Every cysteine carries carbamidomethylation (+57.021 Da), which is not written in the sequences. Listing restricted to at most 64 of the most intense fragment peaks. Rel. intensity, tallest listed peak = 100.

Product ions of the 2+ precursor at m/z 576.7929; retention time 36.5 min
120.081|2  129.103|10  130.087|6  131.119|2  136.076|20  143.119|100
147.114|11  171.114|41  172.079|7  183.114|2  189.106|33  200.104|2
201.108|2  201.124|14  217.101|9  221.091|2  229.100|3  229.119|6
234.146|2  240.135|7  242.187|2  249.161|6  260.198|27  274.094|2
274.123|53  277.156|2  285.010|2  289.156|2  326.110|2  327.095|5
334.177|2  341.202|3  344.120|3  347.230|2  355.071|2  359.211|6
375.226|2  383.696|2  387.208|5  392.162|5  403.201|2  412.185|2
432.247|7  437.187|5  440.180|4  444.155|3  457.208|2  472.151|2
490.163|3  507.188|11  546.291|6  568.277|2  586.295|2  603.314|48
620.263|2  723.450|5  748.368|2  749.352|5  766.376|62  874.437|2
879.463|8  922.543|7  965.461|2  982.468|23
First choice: ICIYGNGDLK
Estimated confidence: 0.99
PTMs: only the fixed ones
Calculated mass: 1151.5645 Da
Precursor error: +5.9 ppm
Bonds covered: 8 of 9
Neutral mass: 1151.571 Da
Peak identities: 129.103 = y1-H2O, 130.087 = y1-NH3, 136.076 = Y immonium, 147.114 = y1, 201.124 = int(DL-CO), 221.091 = int(YG), 229.119 = int(DL), 242.187 = y2-H2O, 249.161 = int(IY-CO), 260.198 = y2, 274.123 = b2, 277.156 = int(IY), 334.177 = int(IYG), 344.120 = int(GNGD), 359.211 = a3, 375.226 = y3, 383.696 = y7++, 387.208 = b3, 432.247 = y4, 437.187 = int(CIY), 546.291 = y5, 568.277 = prec-NH3++, 603.314 = y6, 748.368 = y7-H2O, 749.352 = y7-NH3, 766.376 = y7, 879.463 = y8

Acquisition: The sample was taken from Homo sapiens. The peptide ions were fragmented by HCD.